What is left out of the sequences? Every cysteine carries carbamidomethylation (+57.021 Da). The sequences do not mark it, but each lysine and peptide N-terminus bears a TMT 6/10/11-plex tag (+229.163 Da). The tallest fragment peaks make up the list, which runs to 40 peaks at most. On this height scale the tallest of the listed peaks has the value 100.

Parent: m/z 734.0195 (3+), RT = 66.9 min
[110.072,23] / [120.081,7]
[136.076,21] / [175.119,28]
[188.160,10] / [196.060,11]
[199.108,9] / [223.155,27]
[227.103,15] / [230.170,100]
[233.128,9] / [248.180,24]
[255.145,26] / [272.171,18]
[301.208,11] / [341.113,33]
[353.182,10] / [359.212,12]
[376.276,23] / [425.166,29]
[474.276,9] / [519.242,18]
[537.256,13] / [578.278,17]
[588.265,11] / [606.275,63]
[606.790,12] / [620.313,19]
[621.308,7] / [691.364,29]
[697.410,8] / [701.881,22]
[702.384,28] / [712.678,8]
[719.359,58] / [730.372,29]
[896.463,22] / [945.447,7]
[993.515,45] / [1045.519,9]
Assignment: ECSIPEM[Oxidation]DPYLNAYPR - probable
Chemical formula: C93[13C]4H147N22[15N]O31S2
Theoretical neutral mass: 2199.0179 Da
Mass error: +8.5 ppm
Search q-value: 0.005
Residues whose order the peaks leave open: P5-E6, M7-D8, Y10-L11, N12-Y14
Peak annotations: imm(Y) at 136.08, y(1) at 175.12, internal PE-28 at 199.11, internal PE at 227.10, cleaved tag at 230.17, y(2)-17 at 255.15, y(2) at 272.17, b(1) at 359.21, b(2) at 519.24, a(3) at 578.28, b(3)-18 at 588.27, b(3) at 606.28, y(5) at 620.31, a(4) at 691.36, precursor-64(3+) at 712.68, b(4) at 719.36, y(7) at 896.46, b(6) at 945.45, y(8) at 993.52

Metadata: Derived from Bos taurus. Conditions of this sample: material: serum. The enzyme used for digestion was trypsin. The instrument used was Q Exactive.